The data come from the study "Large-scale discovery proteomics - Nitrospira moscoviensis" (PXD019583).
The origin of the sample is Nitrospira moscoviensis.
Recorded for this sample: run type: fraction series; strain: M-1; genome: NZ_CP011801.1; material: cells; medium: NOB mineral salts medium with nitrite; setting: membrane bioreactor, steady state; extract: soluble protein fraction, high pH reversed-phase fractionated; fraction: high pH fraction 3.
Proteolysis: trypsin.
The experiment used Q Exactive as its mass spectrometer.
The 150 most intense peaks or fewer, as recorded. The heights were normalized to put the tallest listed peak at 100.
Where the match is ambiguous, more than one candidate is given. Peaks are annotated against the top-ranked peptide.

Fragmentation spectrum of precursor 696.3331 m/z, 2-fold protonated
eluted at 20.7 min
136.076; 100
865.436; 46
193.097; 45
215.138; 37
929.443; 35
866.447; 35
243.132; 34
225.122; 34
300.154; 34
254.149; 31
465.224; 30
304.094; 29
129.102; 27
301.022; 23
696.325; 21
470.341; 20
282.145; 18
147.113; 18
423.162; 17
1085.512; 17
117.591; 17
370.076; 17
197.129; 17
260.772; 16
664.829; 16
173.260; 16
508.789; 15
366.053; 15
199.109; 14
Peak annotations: y1 147.113, y9 929.443, y9^2+ 465.224, b2 243.132, b3 300.154, y1-H2O 129.102, b2-H2O 225.122, b3-H2O 282.145, a2 215.138, immonium Y 136.076
Suggested sequence: ELGYPTHAGTM(+15.99)AK - 0.90
Bonds covered: 4 of 12
Residues whose order the peaks leave open: E1-L2, P5-A12